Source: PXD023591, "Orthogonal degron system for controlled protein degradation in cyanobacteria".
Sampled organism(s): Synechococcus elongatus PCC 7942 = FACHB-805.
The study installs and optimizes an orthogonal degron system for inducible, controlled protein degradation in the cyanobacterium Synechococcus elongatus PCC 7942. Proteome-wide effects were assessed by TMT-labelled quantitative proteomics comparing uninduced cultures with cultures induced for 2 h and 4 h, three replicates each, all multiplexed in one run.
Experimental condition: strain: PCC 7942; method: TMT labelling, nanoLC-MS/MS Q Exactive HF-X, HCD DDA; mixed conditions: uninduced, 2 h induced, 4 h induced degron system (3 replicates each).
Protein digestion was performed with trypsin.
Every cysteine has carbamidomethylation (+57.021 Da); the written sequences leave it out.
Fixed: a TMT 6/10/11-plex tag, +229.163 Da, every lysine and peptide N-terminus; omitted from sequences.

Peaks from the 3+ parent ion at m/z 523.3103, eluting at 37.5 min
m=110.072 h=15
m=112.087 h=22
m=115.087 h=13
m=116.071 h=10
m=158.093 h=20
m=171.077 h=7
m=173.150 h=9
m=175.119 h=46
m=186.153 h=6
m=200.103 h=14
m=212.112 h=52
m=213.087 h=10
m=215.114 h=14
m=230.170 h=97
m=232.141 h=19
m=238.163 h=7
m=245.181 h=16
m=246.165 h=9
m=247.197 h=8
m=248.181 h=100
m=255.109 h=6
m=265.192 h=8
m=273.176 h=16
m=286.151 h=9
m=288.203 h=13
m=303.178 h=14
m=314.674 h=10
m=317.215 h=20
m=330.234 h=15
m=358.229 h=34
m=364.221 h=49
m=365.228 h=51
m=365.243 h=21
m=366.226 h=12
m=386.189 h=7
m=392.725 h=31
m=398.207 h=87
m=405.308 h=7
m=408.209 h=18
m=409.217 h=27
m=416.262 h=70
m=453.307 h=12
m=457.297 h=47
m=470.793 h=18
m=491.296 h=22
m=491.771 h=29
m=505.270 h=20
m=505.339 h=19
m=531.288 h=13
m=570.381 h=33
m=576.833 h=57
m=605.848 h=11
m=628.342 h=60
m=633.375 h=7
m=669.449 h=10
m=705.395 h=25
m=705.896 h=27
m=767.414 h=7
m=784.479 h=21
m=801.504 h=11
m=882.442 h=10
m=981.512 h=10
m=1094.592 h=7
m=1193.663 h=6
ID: QVLVDRPDLAGR
Estimated probability: 99%
Modifications: only the fixed ones | Molecular formula: C65[13C]4H119N20[15N]O20 | Calculated mass: 1566.9045 Da | Backbone bonds with an ion: 11 of 11 | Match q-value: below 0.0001 | Neutral mass: 1566.909 Da
Ions assigned: 230.170 (intact tag); 416.262 (y4); 628.342 (y6); 576.833 (b8 2+); 457.297 (b2); 175.119 (y1); 358.229 (b1); 570.381 (b3); 392.725 (y7 2+); 112.087 (imm(R-NH3)); 784.479 (b5); 158.093 (y1-NH3); 232.141 (y2); 470.793 (b6 2+); 330.234 (a1); 215.114 (y2-NH3); 303.178 (y3); 531.288 (y5); 605.848 (y11 2+); 669.449 (b4); 882.442 (y8-NH3); 314.674 (y6 2+); 981.512 (y9-NH3); 286.151 (y3-NH3); 1094.592 (y10-NH3); 633.375 (b9 2+); 767.414 (y7-NH3); 1193.663 (y11-NH3)